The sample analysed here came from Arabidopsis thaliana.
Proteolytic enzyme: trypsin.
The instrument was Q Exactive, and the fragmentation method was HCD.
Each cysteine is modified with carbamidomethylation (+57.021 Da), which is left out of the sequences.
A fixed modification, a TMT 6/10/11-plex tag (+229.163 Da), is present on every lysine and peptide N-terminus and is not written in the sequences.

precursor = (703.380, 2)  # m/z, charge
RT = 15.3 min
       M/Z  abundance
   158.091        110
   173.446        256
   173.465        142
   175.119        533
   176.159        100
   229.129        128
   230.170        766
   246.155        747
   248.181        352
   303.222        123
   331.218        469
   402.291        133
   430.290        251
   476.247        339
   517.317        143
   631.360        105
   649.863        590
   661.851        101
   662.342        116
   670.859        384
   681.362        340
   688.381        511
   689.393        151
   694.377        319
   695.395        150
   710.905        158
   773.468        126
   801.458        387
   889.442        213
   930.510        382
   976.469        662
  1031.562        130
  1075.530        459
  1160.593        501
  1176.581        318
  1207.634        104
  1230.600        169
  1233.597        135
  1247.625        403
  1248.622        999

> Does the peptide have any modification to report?
No, nothing to report.

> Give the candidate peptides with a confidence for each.
TVSGGGIETEAR
Certainty: high, 99%

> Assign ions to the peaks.
175.119 (y_1); 246.155 (y_2); 476.247 (y_4); 889.442 (y_9); 976.469 (y_10); 1075.530 (y_11); 331.218 (b_1); 430.290 (b_2); 517.317 (b_3); 631.360 (b_5); 688.381 (b_6); 801.458 (b_7); 930.510 (b_8); 1031.562 (b_9); 1160.593 (b_10); 158.091 (y_1-NH3); 229.129 (y_2-NH3); 303.222 (a_1); 402.291 (a_2); 773.468 (a_7); 694.377 (prec-H2O++); 230.170 (tag ion)

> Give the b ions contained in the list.
b1, b2, b3, b5, b6, b7, b8, b9 and b10.

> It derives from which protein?
Protein kinase domain-containing protein (At1g16270, A0A5S9UQU0), residues 669 to 680; number of other genes with the same peptide: 3.

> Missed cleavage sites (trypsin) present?
Missed sites: 0.

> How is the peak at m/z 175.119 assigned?
The signal at m/z 175.119 is annotated y_1: the last residue (R), charge 1+.